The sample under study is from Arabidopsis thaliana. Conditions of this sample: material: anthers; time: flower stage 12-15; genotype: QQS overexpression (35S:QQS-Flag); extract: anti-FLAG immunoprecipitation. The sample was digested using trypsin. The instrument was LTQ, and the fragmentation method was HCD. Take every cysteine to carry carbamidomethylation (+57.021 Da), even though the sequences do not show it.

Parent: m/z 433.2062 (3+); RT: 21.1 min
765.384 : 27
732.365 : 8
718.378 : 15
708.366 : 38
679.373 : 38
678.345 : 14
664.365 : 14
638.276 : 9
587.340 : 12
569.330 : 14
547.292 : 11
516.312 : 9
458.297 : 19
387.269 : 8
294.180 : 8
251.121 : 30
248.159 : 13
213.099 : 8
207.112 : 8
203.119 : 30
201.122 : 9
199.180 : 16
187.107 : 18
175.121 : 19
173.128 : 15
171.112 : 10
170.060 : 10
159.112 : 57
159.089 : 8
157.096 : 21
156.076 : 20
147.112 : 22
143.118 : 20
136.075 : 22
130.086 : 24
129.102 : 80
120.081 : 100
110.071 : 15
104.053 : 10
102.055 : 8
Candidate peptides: {"TTESFAEHFTK": "good, 90%"}
Mods: none | Calculated mass: 1296.5986 Da | Mass error: -1.4 ppm | Share of listed intensity explained: 32% | Bond coverage: 3 of 10 | Measured neutral mass: 1296.597 Da
Ion assignments:
imm. E	102.055
imm. H	110.071
imm. F	120.081
y1-H2O	129.102
y1-NH3	130.086
y1	147.112
y2	248.159
y6	732.365